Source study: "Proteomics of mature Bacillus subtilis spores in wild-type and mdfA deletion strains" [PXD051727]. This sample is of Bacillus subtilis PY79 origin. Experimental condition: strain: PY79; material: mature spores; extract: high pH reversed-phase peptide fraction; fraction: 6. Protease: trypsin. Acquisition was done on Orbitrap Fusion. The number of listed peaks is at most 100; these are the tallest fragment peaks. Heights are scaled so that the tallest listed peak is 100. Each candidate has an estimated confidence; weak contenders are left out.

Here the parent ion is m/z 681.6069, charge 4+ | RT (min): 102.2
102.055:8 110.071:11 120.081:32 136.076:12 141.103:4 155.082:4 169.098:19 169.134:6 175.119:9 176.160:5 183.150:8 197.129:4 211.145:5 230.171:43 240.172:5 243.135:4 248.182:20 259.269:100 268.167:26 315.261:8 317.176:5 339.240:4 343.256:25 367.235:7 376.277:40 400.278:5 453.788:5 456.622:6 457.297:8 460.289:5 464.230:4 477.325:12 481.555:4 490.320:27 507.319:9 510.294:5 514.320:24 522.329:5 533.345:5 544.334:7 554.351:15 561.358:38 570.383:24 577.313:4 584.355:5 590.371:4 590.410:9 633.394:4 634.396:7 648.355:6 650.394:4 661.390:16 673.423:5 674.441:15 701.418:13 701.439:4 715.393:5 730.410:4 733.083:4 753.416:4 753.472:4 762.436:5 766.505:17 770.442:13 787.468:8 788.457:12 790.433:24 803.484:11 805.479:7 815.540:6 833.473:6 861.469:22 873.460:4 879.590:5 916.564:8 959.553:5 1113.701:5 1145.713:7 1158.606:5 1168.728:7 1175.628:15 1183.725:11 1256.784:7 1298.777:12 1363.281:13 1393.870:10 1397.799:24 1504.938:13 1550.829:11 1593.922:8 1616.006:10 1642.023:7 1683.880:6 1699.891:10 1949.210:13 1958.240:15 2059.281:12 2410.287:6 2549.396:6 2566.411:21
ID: (+229.16)-LNIPVISAGMDTVTESAM(+15.99)AIAM(+15.99)AR
Posterior probability: 70%
Other candidates: (+229.16)-LNIPVISAGM(+15.99)DTVTESAMAIAM(+15.99)AR - 20%
These differ only in where the modification sits.
Protein match: Inosine-5'-monophosphate dehydrogenase (guaB, P21879)
Position in protein: 42-65
Species: Bacillus subtilis
What each peak is for the leading candidate:
y(1) +R 175.119
y(4) +AM(+15.99)A 464.230
y(5) +I 577.313
y(6) +A 648.355
b(1) +(+229.16)-L 343.256
b(2) +N 457.297
b(3) +I 570.383
b(5) +PV 766.505
b(6) +I 879.590
y(6)-CH4SO 584.355
a(1) 315.261
imm(E) 102.055
tag ion 230.171